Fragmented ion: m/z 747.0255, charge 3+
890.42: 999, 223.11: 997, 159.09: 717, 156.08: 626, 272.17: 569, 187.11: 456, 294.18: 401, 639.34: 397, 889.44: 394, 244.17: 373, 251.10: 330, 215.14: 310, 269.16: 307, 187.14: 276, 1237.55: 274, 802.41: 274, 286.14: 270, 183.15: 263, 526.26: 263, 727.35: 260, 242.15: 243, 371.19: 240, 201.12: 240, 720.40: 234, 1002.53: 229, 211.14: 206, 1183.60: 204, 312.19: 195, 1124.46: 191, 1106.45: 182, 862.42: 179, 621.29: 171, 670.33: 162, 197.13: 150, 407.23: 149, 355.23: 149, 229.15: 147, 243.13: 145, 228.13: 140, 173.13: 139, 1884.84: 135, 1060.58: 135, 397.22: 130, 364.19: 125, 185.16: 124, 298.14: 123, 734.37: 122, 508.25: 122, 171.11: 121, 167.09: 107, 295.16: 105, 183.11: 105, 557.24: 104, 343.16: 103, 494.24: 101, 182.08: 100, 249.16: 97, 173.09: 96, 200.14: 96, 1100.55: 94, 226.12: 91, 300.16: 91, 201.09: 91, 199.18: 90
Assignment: SYWEDNKNSLISYLEQIH
Posterior probability: 99%
Mods: none; Chemical formula: C101H147N25O33; Calculated monoisotopic mass: 2238.0593 Da; Precursor error: -2.1 ppm; Explained intensity: 39%; Source protein: Carboxypeptidase E (Cpe, Q00493); Cleavage: one end was not made by the enzyme; Residues the ladder does not order: S1-Y2, W3-S9
Marked peaks: {"y1": 156.08, "y2": 269.16, "y3": 397.22, "y4": 526.26, "y5": 639.34, "y6": 802.41, "y7": 889.44, "y8": 1002.53, "b2": 251.10, "b9": 1124.46, "b10": 1237.55, "y4-H2O": 508.25, "b9-H2O": 1106.45, "a2": 223.11, "internal ISY": 364.19, "internal LEQ": 371.19, "immonium W": 159.09}

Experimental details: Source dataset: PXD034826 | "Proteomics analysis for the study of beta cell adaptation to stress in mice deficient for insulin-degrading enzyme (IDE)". The sample analysed here came from Mus musculus. Sample details: strain: NOD; material: pancreatic islets. Digestion enzyme: trypsin. Tandem mass spectra were obtained on timsTOF. Fragments with a clear isotope pattern were recalculated as singly charged ions.